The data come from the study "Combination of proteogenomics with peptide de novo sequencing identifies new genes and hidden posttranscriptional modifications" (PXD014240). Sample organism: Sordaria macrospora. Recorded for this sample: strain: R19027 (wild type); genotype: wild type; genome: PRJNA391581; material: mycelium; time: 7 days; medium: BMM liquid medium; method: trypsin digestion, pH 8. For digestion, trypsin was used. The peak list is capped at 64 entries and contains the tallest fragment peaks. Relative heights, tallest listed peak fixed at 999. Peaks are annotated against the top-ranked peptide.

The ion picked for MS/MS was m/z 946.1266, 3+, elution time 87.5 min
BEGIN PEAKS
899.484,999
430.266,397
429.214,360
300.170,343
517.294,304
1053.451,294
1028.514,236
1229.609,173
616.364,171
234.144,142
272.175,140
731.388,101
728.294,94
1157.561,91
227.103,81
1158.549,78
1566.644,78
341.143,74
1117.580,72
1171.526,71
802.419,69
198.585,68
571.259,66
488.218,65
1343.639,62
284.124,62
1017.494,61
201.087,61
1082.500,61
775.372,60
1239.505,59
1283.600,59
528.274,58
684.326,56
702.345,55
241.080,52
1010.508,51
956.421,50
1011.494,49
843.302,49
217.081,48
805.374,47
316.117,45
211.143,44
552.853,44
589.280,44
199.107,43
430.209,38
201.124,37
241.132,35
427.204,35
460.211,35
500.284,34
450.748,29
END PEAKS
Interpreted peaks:
y2: 234.14
y4: 430.27
y5: 517.29
y6: 616.36
y7: 731.39
y8: 802.42
y9: 899.48
y10: 1028.51
y11: 1157.56
y13: 1343.64
b2: 300.17
b3: 429.21
b4: 528.27
b10: 1229.61
y10-H2O: 1010.51
y10-NH3: 1011.49
a2: 272.18
a4: 500.28
internal PE-CO: 199.11
internal AE: 201.09
internal TD: 217.08
internal PE: 227.10
internal PAD: 284.12
internal PEN: 341.14
internal PENFTL: 702.35
Best candidate: IWEVPENFTLYTDAEEPADVSPVSK, probability 99%
Elemental formula: C129H190N28O44; Calculated monoisotopic mass: 2835.3491 Da; Error: +3.1 ppm; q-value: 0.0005; Taxon: Sordaria macrospora; Neutral mass: 2835.358 Da; Stretches of unproven order: I1-W2, P5-L10, Y11-T12, D13-A14, P22-V23, S24-K25